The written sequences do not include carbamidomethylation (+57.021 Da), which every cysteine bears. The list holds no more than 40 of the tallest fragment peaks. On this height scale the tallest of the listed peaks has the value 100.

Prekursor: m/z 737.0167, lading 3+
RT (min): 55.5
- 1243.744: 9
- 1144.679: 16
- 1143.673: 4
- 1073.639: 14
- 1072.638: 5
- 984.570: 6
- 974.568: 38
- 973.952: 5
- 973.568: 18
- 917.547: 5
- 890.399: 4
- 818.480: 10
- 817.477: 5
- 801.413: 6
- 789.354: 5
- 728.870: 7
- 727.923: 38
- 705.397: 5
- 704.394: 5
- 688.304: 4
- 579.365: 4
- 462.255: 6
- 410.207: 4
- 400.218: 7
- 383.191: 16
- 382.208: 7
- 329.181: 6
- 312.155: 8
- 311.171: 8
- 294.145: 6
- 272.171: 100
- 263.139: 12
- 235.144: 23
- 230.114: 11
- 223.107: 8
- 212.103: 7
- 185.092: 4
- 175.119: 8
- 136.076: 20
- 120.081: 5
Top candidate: VYFVDHNTK[GG]TTTWDDPR
Certainty: fairly high, 90%
Modifications: a diglycine remnant of ubiquitin on K9
Formula: C98H141N27O32
Error: +2.1 ppm
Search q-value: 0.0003
From protein: E3 ubiquitin-protein ligase (A0A0F7SQ62)
Protein positions: 442-458
Taxon: Phaffia rhodozyma
Measured neutral mass: 2208.028 Da
Peak labels:
- 1243.744: 9 [unassigned]
- 1144.679: 16 [unassigned]
- 1143.673: 4 [unassigned]
- 1073.639: 14 [unassigned]
- 1072.638: 5 [unassigned]
- 984.570: 6 [unassigned]
- 974.568: 38 [unassigned]
- 973.952: 5 [y(15)^2]
- 973.568: 18 [unassigned]
- 917.547: 5 [unassigned]
- 890.399: 4 [y(7)]
- 818.480: 10 [unassigned]
- 817.477: 5 [unassigned]
- 801.413: 6 [unassigned]
- 789.354: 5 [y(6)]
- 728.870: 7 [unassigned]
- 727.923: 38 [unassigned]
- 705.397: 5 [unassigned]
- 704.394: 5 [unassigned]
- 688.304: 4 [y(5)]
- 579.365: 4 [unassigned]
- 462.255: 6 [unassigned]
- 410.207: 4 [b(3)]
- 400.218: 7 [unassigned]
- 383.191: 16 [unassigned]
- 382.208: 7 [a(3)]
- 329.181: 6 [unassigned]
- 312.155: 8 [unassigned]
- 311.171: 8 [unassigned]
- 294.145: 6 [unassigned]
- 272.171: 100 [y(2)]
- 263.139: 12 [b(2)]
- 235.144: 23 [a(2)]
- 230.114: 11 [unassigned]
- 223.107: 8 [unassigned]
- 212.103: 7 [unassigned]
- 185.092: 4 [unassigned]
- 175.119: 8 [y(1)]
- 136.076: 20 [Y immonium]
- 120.081: 5 [F immonium]

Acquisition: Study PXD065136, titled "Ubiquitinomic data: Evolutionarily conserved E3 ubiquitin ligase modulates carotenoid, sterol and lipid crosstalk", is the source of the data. The material is from Phaffia rhodozyma. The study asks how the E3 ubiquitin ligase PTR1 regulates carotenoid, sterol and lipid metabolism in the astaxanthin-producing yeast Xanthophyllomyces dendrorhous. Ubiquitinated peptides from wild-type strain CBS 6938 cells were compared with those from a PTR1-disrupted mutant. Digestion enzyme: trypsin. Fragmentation: HCD; instrument: Q Exactive HF-X.